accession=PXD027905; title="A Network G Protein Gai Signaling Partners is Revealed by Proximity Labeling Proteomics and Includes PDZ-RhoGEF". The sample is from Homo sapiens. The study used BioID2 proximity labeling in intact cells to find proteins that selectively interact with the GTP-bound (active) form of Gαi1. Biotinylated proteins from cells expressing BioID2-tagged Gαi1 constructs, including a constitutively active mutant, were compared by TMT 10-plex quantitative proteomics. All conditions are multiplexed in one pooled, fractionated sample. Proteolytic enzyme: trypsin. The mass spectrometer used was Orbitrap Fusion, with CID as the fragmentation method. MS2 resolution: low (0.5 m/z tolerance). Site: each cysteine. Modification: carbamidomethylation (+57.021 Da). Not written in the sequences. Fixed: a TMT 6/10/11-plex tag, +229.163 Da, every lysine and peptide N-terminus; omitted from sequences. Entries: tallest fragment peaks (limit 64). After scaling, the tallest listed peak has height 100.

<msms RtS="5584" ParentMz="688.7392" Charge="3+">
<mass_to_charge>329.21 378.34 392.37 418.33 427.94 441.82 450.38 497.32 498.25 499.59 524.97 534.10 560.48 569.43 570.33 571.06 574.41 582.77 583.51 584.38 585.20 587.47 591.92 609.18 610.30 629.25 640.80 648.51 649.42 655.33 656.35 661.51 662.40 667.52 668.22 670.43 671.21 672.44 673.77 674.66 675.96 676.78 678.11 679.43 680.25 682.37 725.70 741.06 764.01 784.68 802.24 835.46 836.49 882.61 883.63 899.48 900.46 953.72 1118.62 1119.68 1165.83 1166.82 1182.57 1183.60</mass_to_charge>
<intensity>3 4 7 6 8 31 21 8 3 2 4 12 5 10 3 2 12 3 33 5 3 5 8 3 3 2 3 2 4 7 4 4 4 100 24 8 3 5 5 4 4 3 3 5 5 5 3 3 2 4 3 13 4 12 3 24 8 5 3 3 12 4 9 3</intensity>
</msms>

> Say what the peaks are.
y3	329.21
b4++	441.82
y9++	450.38
y5	497.32
y5 isotope	498.25
b6++	534.10
b7-H2O++	574.41
b7++	583.51
b1	587.47
y12++	591.92
y7	655.33
b2-NH3	667.52
b10++	741.06
b4	882.61
b4 isotope	883.63
y9	899.48
y9 isotope	900.46
b7	1165.83
b7 isotope	1166.82
y12	1182.57
y12 isotope	1183.60

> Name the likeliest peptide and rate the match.
KPVVPSVPM(ox)ASPAPGR (prob. 0.99)